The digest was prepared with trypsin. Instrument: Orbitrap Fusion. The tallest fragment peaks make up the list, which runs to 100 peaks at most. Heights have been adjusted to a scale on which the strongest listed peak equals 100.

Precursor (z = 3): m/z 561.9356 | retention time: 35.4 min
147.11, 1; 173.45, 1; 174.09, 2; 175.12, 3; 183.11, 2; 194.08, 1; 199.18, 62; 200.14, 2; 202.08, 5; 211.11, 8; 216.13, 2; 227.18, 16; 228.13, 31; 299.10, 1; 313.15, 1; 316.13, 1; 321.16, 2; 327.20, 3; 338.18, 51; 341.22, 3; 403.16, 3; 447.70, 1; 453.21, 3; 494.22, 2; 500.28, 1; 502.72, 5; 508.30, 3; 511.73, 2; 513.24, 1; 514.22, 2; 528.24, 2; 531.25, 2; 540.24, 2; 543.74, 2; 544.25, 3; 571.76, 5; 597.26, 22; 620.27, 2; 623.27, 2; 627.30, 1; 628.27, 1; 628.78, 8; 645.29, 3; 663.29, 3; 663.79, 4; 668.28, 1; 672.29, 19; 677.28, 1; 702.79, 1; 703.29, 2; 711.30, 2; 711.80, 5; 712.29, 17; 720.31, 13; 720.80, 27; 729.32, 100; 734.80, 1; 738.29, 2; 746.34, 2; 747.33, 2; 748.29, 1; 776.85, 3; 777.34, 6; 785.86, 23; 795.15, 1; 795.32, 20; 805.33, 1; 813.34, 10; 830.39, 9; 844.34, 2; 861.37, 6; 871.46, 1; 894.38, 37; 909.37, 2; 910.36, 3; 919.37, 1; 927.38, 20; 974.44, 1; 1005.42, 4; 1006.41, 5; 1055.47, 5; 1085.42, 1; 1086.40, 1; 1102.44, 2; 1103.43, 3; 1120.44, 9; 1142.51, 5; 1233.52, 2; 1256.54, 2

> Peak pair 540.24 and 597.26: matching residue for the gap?
Gap of 57.02 observed, consistent with residue mass 57.02 for glycine (G).

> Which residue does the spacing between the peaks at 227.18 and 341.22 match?
A difference of 114.04 is observed; it matches asparagine (N), residue mass 114.04.

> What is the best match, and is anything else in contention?
IINSNSKNTDGSDYR
Conf.: firm

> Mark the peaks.
int(NS-CO) (174.09) | y1 (175.12) | a2 (199.18) | int(NS) (202.08) | int(SK) (216.13) | b2 (227.18) | int(NSN) (316.13) | y2-NH3 (321.16) | y2 (338.18) | b3 (341.22) | int(NSNS) (403.16) | y3 (453.21) | y9++ (528.24) | y4 (540.24) | y10++ (571.76) | y5 (597.26) | y11-NH3++ (620.27) | y11++ (628.78) | y12-H2O++ (663.29) | y12-NH3++ (663.79) | y12++ (672.29) | y6 (712.29) | y13-H2O++ (720.31) | y13-NH3++ (720.80) | y13++ (729.32) | b14-H2O++ (746.34) | y14-H2O++ (776.85) | y14-NH3++ (777.34) | y14++ (785.86) | y7-H2O (795.32) | y7 (813.34) | b8 (871.46) | y8-H2O (909.37) | y8-NH3 (910.36) | y8 (927.38) | y9 (1055.47) | y10 (1142.51) | y11 (1256.54)
Apparently also in the isolation window: VQVGDEM[+15.9949]EAK [z=2] - y1 (147.11) | b2 (228.13) | b3 (327.20) | y5 (623.27) | y6 (738.29) | y8 (894.38)